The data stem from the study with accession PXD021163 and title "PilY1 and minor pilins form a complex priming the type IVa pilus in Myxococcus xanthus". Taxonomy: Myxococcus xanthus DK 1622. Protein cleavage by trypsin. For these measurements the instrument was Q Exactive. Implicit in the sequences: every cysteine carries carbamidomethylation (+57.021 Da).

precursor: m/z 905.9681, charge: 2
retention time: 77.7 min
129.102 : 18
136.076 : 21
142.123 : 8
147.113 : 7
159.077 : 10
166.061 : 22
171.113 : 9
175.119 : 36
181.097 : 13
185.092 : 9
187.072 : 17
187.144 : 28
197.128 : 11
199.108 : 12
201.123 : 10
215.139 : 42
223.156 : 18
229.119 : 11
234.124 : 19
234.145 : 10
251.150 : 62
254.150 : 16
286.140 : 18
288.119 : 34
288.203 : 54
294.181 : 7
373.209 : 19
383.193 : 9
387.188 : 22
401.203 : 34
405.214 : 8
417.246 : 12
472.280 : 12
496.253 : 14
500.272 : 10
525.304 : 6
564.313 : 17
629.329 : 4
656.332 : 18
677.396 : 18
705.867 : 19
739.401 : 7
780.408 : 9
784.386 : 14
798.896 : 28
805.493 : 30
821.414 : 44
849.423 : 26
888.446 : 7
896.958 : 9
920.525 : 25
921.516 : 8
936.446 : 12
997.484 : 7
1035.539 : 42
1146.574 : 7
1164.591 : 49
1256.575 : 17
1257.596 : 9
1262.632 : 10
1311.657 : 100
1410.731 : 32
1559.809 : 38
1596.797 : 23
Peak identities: 175.119 is y1+ +R, 288.203 is y2+ +L, 417.246 is y3+ +E, 564.313 is y4+ +F, 677.396 is y5+ +L, 805.493 is y6+ +K, 920.525 is y7+ +D, 1035.539 is y8+ +D, 1164.591 is y9+ +E, 1311.657 is y10+ +F, 656.332 is y10++, 1410.731 is y11+ +V, 705.867 is y11++, 1596.797 is y13+ +GE, 798.896 is y13++, 849.423 is y14++ +T, 215.139 is b2+ +LT, 401.203 is b4+ +GE, 500.272 is b5+ +V, 1146.574 is y9-H2O+, 197.128 is b2-H2O+, 254.150 is b3-H2O+, 383.193 is b4-H2O+, 629.329 is b6-H2O+, 187.144 is a2+, 373.209 is a4+, 472.280 is a5+, 896.958 is prec-H2O++, 159.077 is TG internal, 187.072 is GE internal, 201.123 is EV-CO internal, 229.119 is EV internal, 286.140 is GEV internal, 288.119 is TGE internal, 387.188 is TGEV internal
Match: LTGEVFEDDKLFELR
P(correct): 99%
Mods: none | Chemical formula: C82H127N19O27 | Precursor mass error: +3.7 ppm | Intensity explained: 66% | Bond coverage: 13 of 14 | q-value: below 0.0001 | Source protein: Uncharacterized protein (MXAN_3513, Q1D6L6) | Observed mass: 1809.922 Da | Residues whose order the peaks leave open: G3-E4